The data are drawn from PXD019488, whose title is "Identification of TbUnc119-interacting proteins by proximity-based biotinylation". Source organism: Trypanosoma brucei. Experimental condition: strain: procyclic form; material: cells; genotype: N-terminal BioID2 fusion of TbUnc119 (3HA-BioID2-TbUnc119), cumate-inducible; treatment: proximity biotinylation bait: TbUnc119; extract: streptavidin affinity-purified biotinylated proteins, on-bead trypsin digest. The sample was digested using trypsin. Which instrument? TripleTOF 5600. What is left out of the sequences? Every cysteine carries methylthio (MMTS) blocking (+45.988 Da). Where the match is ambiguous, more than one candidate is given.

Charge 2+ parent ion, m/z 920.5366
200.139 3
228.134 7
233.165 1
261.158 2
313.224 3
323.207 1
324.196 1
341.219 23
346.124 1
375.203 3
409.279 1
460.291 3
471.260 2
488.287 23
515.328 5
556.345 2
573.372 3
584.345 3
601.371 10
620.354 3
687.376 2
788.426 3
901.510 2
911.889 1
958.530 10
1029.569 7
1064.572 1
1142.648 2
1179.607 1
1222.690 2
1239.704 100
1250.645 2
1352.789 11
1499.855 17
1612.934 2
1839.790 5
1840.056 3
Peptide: NLIFIPIAGLTGDNLIR (0.99)
Chemical formula: C85H142N22O23
Theoretical neutral mass: 1839.0618 Da
Precursor mass error: -1.7 ppm
Intensity explained: 92%
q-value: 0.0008
Species: Trypanosoma brucei
Neutral mass: 1839.059 Da
Order not fixed by the main ion series: N1-L2, G12-D13, N14-R17
Peak annotations: 515.328 y4; 687.376 y6; 788.426 y7; 901.510 y8; 958.530 y9; 1029.569 y10; 1142.648 y11; 1239.704 y12; 620.354 y12^2+; 1352.789 y13; 1499.855 y14; 1612.934 y15; 228.134 b2; 341.219 b3; 488.287 b4; 601.371 b5; 323.207 b3-H2O; 471.260 b4-NH3; 584.345 b5-NH3; 200.139 a2; 313.224 a3; 460.291 a4; 573.372 a5; 1840.056 p; 233.165 int(IF-CO); 261.158 int(IF)